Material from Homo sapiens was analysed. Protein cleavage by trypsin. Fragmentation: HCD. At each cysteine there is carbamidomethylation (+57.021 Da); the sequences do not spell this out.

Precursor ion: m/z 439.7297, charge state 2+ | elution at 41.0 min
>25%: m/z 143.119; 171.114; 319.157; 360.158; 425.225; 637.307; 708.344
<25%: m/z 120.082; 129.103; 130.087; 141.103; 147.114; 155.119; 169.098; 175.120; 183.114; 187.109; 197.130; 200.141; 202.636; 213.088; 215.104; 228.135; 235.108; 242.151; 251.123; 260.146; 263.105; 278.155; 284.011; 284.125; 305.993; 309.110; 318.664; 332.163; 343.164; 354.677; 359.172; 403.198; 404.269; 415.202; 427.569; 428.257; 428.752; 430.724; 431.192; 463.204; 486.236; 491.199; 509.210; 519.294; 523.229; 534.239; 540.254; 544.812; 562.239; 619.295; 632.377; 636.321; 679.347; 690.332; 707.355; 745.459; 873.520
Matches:
1. GIAPN[Deamidated]FMK [0.50]
2. GLAPN[Deamidated]FMK [0.50]
The sequence fits with Ile and with Leu.
Neutral mass: 877.445 Da
Fragment assignments under the best match:
| m/z | ion |
|---|---|
| 120.082 | F immonium |
| 129.103 | y1-18 |
| 130.087 | y1-17 |
| 141.103 | int AP-28 |
| 143.119 | a2 |
| 147.114 | y1 |
| 169.098 | int AP |
| 171.114 | b2 |
| 213.088 | int PN[Deamidated] |
| 235.108 | int N[Deamidated]F-28 |
| 242.151 | b3 |
| 260.146 | y2-18 |
| 263.105 | int N[Deamidated]F |
| 278.155 | y2 |
| 284.125 | int APN[Deamidated] |
| 319.157 | y5^2 |
| 354.677 | y6^2 |
| 360.158 | int PN[Deamidated]F |
| 425.225 | y3 |
| 430.724 | parent-18^2 |
| 431.192 | int APN[Deamidated]F |
| 491.199 | int PN[Deamidated]FM |
| 523.229 | y4-17 |
| 540.254 | y4 |
| 637.307 | y5 |
| 708.344 | y6 |